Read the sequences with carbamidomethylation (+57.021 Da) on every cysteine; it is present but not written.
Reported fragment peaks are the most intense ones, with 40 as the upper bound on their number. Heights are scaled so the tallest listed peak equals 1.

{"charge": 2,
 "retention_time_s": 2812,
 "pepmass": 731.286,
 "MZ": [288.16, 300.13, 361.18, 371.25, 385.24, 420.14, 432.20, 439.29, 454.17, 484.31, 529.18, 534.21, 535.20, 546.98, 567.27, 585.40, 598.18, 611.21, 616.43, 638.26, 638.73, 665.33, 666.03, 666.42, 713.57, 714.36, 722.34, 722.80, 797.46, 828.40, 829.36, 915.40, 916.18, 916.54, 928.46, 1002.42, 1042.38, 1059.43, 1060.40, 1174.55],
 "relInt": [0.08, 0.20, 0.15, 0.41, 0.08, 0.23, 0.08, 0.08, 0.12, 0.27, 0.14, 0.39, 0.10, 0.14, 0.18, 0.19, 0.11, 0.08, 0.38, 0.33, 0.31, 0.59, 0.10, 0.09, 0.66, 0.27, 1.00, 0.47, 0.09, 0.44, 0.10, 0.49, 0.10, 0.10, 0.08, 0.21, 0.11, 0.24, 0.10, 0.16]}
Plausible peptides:
- GETDGSSYMNGGMR, probability 99%
Mods: none; Calculated monoisotopic mass: 1460.5660 Da; Explained intensity: 52%; Backbone bonds with an ion: 9 of 13; Organism: Prymnesium parvum; Observed mass: 1460.557 Da
Ion assignments: 722.34 -> prec-H2O^2+, 665.33 -> y6, 915.40 -> y8, 828.40 -> y7, 534.21 -> y5, 638.26 -> y12^2+, 1059.43 -> y10, 420.14 -> y4, 1002.42 -> y9, 1174.55 -> y11, 529.18 -> b6-H2O, 1042.38 -> b10, 535.20 -> y5 13C, 1060.40 -> y10 13C, 829.36 -> y7 13C, 432.20 -> a5, 385.24 -> b4-H2O, 928.46 -> b9

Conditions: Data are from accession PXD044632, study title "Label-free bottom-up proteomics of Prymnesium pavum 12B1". Derived from Prymnesium parvum. Sample conditions: strain: 12B1; material: lyophilized cell pellet; extract: tryptic peptides (urea/SDS lysate). Digestion was done with trypsin. Instrument: Orbitrap Fusion; fragmentation: CID. Fragments were measured at unit resolution, so match them within 0.5 m/z.